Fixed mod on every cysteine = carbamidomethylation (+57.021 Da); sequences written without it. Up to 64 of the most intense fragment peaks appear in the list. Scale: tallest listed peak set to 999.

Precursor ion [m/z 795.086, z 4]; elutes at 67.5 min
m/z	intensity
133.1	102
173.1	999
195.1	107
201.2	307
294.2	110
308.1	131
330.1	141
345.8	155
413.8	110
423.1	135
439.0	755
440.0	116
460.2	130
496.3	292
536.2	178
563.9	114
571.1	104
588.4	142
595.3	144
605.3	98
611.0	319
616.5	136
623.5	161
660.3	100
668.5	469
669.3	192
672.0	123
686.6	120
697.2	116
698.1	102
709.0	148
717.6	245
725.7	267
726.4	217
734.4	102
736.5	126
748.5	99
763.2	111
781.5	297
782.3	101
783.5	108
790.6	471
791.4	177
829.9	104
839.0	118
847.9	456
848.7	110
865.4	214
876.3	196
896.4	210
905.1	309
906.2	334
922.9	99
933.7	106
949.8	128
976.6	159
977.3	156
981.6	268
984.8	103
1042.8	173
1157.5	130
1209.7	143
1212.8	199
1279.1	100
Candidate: SLEVGHIETQDCNDEDDNDDGERTNSGR, 99%
PTMs: only the fixed ones
Molecular formula: C121H189N41O58S
Matched intensity: 44%
Backbone bonds with an ion: 14 of 27
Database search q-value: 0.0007
From protein: Ubiquitin carboxyl-terminal hydrolase 12 (UBP12, P39538)
Taxon: Saccharomyces cerevisiae
Peak assignments: 173.1: a2+, 201.2: b2+, 330.1: b3+, 345.8: y6++, 439.0: y8++, 496.3: y9++, 595.3: a6+, 605.3: b6-H2O+ or b11++, 611.0: y11++, 623.5: b6+, 668.5: y12++, 736.5: b7+, 847.9: y15++, 865.4: b8+, 876.3: y8+, 905.1: y16++, 984.8: y17++, 1042.8: y18++, 1209.7: b11+

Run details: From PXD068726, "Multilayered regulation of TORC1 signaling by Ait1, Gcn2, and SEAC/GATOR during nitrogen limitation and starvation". Biological source: Saccharomyces cerevisiae. The study examines how the TORC1 regulators Ait1, Gcn2 and SEAC/GATOR tune TORC1 signalling in budding yeast as cells shift from glutamine to proline medium and then to complete nitrogen starvation. Phosphoproteomics, with total protein measured from the enrichment flow-through, is compared across mutant strains and nitrogen conditions. Digested with trypsin. Spectra from Orbitrap Fusion Lumos. MS2 resolution: low (0.5 m/z tolerance).